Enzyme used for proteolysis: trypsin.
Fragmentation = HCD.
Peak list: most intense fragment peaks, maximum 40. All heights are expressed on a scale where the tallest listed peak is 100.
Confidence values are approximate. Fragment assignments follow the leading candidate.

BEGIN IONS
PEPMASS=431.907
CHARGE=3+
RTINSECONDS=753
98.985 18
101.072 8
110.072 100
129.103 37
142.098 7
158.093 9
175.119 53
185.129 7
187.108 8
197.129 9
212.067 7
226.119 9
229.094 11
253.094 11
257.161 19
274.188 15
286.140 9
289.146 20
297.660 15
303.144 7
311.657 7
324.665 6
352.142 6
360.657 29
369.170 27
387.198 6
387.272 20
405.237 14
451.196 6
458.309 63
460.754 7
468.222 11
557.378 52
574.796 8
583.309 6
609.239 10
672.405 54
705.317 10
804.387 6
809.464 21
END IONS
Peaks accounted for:
mz,ion
175.12,y1
274.19,y2
387.27,y3
458.31,y4
557.38,y5
672.41,y6
809.46,y7
405.24,y7++
583.31,y10++
311.66,b5++
369.17,b6++
158.09,y1-NH3
257.16,y2-NH3
460.75,y8-NH3++
574.80,y10-NH3++
226.12,b2-NH3
468.22,b4-NH3
303.14,b5-NH3++
360.66,b6-NH3++
185.13,internal AI
229.09,internal NN
253.09,internal HD
286.14,internal DVA
101.07,Q immonium
110.07,H immonium
What it could be:
#1 KNNQHDVAIVR (0.99)
Modifications: none
Explained intensity: 77%